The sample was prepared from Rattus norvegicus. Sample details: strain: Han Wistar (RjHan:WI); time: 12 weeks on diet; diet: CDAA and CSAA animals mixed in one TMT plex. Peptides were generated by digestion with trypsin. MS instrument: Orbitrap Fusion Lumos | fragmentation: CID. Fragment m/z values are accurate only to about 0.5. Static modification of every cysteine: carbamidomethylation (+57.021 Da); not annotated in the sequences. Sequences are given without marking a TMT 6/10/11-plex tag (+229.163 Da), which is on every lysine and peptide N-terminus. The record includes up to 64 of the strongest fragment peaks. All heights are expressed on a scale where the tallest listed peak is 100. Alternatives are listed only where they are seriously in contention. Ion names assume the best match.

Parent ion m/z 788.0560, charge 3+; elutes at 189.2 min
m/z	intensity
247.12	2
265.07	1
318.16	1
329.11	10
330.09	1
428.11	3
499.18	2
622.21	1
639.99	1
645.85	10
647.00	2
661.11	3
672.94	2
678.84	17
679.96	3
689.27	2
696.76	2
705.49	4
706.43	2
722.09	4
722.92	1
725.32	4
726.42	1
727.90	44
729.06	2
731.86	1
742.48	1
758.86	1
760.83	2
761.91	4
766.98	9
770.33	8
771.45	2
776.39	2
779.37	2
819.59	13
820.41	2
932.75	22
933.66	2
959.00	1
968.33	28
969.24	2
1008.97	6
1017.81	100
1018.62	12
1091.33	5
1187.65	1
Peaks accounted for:
mz,ion
1017.81,b17++ or y18++
968.33,y17++ or b16++
932.75,b15++
819.59,b13++
329.11,y2+
770.33,y13++
1091.33,b18++
725.32,y6+
661.11,b10++
428.11,y3+
499.18,y4+
726.42,y6+ isotope
Putative IDs: {"VVNAPIFHVNSDDPEAVM(ox)Y": 0.99}
Formula: C103[13C]4H161N24[15N]O33S
Monoisotopic mass: 2361.1514 Da
Error: -2.2 ppm
Share of listed intensity explained: 57%
Bond coverage: 7 of 18
Protein: 2-oxoglutarate dehydrogenase complex component E1 (Ogdh, Q5XI78)
Precursor neutral mass: 2361.146 Da
Termini: one end was not made by the enzyme
Residues the ladder does not order: V1-I6, F7-N10, S11-D13, P14-E15